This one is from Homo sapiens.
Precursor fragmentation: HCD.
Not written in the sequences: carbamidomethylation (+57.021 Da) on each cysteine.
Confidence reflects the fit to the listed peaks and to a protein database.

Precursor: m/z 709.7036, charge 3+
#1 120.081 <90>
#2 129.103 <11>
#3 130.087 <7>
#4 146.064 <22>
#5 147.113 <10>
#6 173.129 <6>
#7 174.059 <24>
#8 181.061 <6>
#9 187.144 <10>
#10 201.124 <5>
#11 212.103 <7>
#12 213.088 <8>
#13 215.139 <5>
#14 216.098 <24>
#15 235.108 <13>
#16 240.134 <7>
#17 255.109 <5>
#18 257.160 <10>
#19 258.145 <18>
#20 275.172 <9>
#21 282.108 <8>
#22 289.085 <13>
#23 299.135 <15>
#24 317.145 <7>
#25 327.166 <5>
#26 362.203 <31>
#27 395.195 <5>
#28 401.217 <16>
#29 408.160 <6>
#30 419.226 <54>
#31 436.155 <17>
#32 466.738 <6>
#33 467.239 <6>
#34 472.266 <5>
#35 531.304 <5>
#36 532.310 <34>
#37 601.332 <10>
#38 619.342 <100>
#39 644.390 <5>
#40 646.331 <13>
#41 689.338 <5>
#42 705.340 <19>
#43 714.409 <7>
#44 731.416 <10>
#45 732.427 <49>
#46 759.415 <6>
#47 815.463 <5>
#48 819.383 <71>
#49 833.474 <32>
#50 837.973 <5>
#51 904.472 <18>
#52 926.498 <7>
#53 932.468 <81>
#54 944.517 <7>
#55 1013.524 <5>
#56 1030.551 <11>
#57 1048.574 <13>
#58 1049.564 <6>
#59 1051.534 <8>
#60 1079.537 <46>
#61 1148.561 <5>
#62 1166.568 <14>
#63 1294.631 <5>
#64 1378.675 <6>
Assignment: [Acetyl]-MDFLRNLFSQTLSLGSQK (prob. 99%)
Modified residues: acetylation on the N-terminus; Matched intensity: 88%; Order not fixed by the main ion series: L4-R5
What each peak is:
#1 120.081 <90> = immonium F
#2 129.103 <11> = y1-H2O
#3 130.087 <7> = y1-NH3
#4 146.064 <22> = a1
#5 147.113 <10> = y1
#6 173.129 <6> = LS-CO internal
#7 174.059 <24> = b1
#8 181.061 <6> = ?
#9 187.144 <10> = TL-CO internal
#10 201.124 <5> = LS internal
#11 212.103 <7> = ?
#12 213.088 <8> = ?
#13 215.139 <5> = TL internal
#14 216.098 <24> = SQ internal
#15 235.108 <13> = FS internal
#16 240.134 <7> = ?
#17 255.109 <5> = ?
#18 257.160 <10> = y2-H2O
#19 258.145 <18> = y2-NH3
#20 275.172 <9> = y2
#21 282.108 <8> = ?
#22 289.085 <13> = b2
#23 299.135 <15> = SQT-H2O internal
#24 317.145 <7> = SQT internal
#25 327.166 <5> = ?
#26 362.203 <31> = y3
#27 395.195 <5> = ?
#28 401.217 <16> = y4-H2O
#29 408.160 <6> = a3
#30 419.226 <54> = y4
#31 436.155 <17> = b3
#32 466.738 <6> = b7^2
#33 467.239 <6> = b7^2 iso1
#34 472.266 <5> = y9-H2O^2
#35 531.304 <5> = FLRN internal
#36 532.310 <34> = y5
#37 601.332 <10> = y6-H2O
#38 619.342 <100> = y6
#39 644.390 <5> = ?
#40 646.331 <13> = ?
#41 689.338 <5> = b11-H2O^2
#42 705.340 <19> = b5
#43 714.409 <7> = y7-H2O
#44 731.416 <10> = ?
#45 732.427 <49> = y7
#46 759.415 <6> = ?
#47 815.463 <5> = y8-H2O
#48 819.383 <71> = b6
#49 833.474 <32> = y8
#50 837.973 <5> = ?
#51 904.472 <18> = a7
#52 926.498 <7> = ?
#53 932.468 <81> = b7
#54 944.517 <7> = ?
#55 1013.524 <5> = ?
#56 1030.551 <11> = y10-H2O
#57 1048.574 <13> = y10
#58 1049.564 <6> = ?
#59 1051.534 <8> = ?
#60 1079.537 <46> = b8
#61 1148.561 <5> = b9-H2O
#62 1166.568 <14> = b9
#63 1294.631 <5> = b10
#64 1378.675 <6> = ?